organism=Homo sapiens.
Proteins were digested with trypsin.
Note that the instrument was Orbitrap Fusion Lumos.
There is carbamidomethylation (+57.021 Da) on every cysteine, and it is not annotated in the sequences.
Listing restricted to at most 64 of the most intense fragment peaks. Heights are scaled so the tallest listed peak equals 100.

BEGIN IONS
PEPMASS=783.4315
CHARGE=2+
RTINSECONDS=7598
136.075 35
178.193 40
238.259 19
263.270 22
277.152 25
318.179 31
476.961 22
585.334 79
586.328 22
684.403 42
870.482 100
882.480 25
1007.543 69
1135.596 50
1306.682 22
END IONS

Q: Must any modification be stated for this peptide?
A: Negative.

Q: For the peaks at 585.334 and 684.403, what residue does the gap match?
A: Gap 99.069: valine (V), residue mass 99.068.

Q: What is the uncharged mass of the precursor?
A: Applying (m/z − 1.00728) × 2 yields 1564.848 Da.

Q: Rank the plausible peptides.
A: FLGLQHWVPELAR, 99%

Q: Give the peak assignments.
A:
585.334  y5
684.403  y6
870.482  y7
1007.543  y8
1135.596  y9
318.179  b3

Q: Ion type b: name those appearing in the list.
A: b3.

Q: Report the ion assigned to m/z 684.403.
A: The ion y6 gives the peak at m/z 684.403; it corresponds to the last 6 residues (VPELAR), charge 1+.